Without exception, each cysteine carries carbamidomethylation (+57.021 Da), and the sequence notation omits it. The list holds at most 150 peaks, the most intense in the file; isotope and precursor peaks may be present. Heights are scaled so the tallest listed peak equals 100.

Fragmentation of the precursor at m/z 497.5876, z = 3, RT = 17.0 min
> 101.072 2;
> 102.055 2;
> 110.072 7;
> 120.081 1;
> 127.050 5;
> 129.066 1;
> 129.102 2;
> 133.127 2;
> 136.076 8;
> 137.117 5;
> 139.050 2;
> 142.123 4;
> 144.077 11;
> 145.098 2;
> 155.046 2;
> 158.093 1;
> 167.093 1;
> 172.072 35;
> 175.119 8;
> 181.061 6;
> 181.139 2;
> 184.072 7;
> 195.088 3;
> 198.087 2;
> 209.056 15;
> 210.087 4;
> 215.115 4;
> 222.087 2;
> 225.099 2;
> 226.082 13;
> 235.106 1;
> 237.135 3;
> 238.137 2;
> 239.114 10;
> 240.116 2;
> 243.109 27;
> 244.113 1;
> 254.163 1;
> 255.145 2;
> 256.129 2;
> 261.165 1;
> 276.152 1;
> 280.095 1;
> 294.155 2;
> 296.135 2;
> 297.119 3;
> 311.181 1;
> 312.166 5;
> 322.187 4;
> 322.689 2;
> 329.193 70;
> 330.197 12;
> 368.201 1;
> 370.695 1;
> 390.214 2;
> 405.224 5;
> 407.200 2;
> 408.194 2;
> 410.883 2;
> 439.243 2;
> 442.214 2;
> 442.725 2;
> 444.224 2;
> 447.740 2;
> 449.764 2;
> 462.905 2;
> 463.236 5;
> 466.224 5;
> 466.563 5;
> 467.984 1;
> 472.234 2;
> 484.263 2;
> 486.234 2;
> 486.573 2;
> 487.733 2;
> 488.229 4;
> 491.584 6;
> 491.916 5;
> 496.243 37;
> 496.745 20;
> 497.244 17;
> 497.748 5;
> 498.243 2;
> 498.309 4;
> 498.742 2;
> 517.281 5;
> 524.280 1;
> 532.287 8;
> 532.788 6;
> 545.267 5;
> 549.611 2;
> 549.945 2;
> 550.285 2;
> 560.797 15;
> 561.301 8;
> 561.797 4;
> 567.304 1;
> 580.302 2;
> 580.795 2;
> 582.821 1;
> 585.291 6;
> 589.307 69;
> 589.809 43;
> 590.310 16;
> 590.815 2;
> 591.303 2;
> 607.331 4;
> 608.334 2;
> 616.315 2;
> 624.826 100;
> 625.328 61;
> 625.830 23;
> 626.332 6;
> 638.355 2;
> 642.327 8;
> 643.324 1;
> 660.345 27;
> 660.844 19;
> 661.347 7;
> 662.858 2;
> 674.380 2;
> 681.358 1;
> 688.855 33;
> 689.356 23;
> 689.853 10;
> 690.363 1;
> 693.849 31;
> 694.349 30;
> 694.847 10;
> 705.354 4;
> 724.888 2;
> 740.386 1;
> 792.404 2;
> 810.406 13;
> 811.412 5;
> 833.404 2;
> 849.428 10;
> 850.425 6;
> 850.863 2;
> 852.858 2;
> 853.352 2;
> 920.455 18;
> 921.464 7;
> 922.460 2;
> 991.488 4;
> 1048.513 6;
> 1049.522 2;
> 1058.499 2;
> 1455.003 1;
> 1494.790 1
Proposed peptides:
  NGAAGGPRPAPTDGPR (0.99)
Mods: none | Molecular formula: C61H99N23O21 | Calculated monoisotopic mass: 1489.7386 Da | Mass error: +1.6 ppm | Intensity explained: 64% | Species: Homo sapiens | Precursor neutral mass: 1489.741 Da | Stretches of unproven order: P7-R8, P9-A10, G14-P15
Fragment assignments: 101.072 (int. GA-CO), 129.066 (int. GA), 144.077 (a2), 155.046 (b2-NH3), 158.093 (y1-NH3), 172.072 (b2), 175.119 (y1), 215.115 (a3), 225.099 (b3-H2O), 226.082 (b3-NH3), 243.109 (b3), 244.113 (b3 iso1), 254.163 (y2-H2O), 255.145 (y2-NH3), 296.135 (b4-H2O), 297.119 (b4-NH3), 311.181 (y3-H2O), 312.166 (y3-NH3), 329.193 (y3), 330.197 (y3 iso1), 368.201 (int. GGPR), 444.224 (y4), 491.584 (precursor-H2O+++), 491.916 (precursor-H2O+++ iso1), 532.287 (y10++), 532.788 (y10++ iso1), 545.267 (y5), 560.797 (y11++), 561.301 (y11++ iso1), 561.797 (y11++ iso2), 580.302 (y12-H2O++), 580.795 (y12-NH3++), 589.307 (y12++), 589.809 (y12++ iso1), 590.310 (y12++ iso2), 590.815 (y12++ iso3), 616.315 (y13-NH3++), 624.826 (y13++), 625.328 (y13++ iso1), 625.830 (y13++ iso2), 626.332 (y13++ iso3), 642.327 (y6), 643.324 (y6 iso1), 660.345 (y14++), 660.844 (y14++ iso1), 661.347 (y14++ iso2), 688.855 (y15++), 689.356 (y15++ iso1), 689.853 (y15++ iso2), 792.404 (y8-H2O), 810.406 (y8), 811.412 (y8 iso1), 849.428 (b10), 850.425 (b10 iso1)

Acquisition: In terms of species, the sample is from Homo sapiens. Conditions of this sample: extract: whole proteome; method: triplex SILAC (light/medium/heavy), basic reversed-phase fractionation, Q Exactive; silac mix: light DMSO, medium lenalidomide 1 uM, heavy lenalidomide 10 uM; fraction: 08. Enzyme used for proteolysis: trypsin. Fragmentation mode: HCD.